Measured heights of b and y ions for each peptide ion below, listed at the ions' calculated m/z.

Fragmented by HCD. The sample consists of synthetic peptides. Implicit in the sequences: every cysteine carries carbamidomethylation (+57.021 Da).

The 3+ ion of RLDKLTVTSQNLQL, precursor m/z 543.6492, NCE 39
132.102	100	y1
260.160	27	y2
313.703	9	b5++
364.227	9	b6++
385.219	69	b3
413.761	11	b7++
464.285	14	b8++
507.801	26	b9++
513.314	39	b4
571.830	36	b10++
626.398	24	b5
628.852	59	b11++
685.394	14	b12++
727.446	26	b6
826.515	50	b7
927.562	13	b8
1142.653	10	b10
1256.696	10	b11

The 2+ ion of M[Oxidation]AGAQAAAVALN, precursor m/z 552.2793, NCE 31
133.061	100	y1
219.080	6	b2
246.145	44	y2
276.101	2	b3
317.182	14	y3
347.138	4	b4
416.250	4	y4
475.197	8	b5
487.287	1	y5
546.234	12	b6
617.271	23	b7
688.308	91	b8
787.377	41	b9
858.414	44	b10
885.479	2	y10
971.498	8	b11

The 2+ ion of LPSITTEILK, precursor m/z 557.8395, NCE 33
147.113	13	y1
211.144	11	b2
260.197	8	y2
298.176	12	b3
373.281	5	y3
411.260	2	b4
501.298	100	y9++
502.324	3	y4
512.308	1	b5
603.371	10	y5
704.419	37	y6
742.398	9	b7
817.503	27	y7
855.482	4	b8
904.535	72	y8
1001.588	21	y9